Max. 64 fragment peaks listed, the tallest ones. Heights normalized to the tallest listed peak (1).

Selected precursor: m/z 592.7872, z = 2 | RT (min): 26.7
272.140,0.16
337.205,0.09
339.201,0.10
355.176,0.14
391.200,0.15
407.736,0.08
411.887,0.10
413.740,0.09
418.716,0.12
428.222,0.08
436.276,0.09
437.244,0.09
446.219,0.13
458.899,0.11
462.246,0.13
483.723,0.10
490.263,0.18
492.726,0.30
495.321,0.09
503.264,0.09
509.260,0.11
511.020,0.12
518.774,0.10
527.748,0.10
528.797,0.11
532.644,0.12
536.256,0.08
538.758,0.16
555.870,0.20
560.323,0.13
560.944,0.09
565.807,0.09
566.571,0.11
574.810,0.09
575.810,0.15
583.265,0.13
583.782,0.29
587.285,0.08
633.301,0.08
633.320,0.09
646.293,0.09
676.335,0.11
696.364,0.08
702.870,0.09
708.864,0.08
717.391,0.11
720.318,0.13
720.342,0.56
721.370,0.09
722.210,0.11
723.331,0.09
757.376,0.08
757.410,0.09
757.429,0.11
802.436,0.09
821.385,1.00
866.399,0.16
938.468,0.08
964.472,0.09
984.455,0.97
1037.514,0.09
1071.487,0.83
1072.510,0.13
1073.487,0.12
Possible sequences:
1. ISYTSELEN[+0.9840]K	95%
Modified residues: deamidation on N9
Mass error: -0.8 ppm
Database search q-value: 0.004
Source protein: Mucin 13, cell surface associated (MUC13, E1BAQ3)
Residues: 14-23
Species: Bos taurus
Neutral mass: 1183.560 Da
Order not shown by the fragments: E6-K10
Identified fragments:
483.72 y8-H2O^2
492.73 y8^2
536.26 y9^2
583.78 precursor-H2O^2
633.30 y5
720.34 y6
821.39 y7
984.46 y8
1071.49 y9

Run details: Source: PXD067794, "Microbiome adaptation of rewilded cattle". The biological material was derived from Bos taurus. The sample: material: feces; setting: rewilded free-ranging herd, forest and coastal foraging; extract: microbial cell protein, in-gel tryptic digest. The sample was digested using trypsin. MS/MS acquired on timsTOF Pro.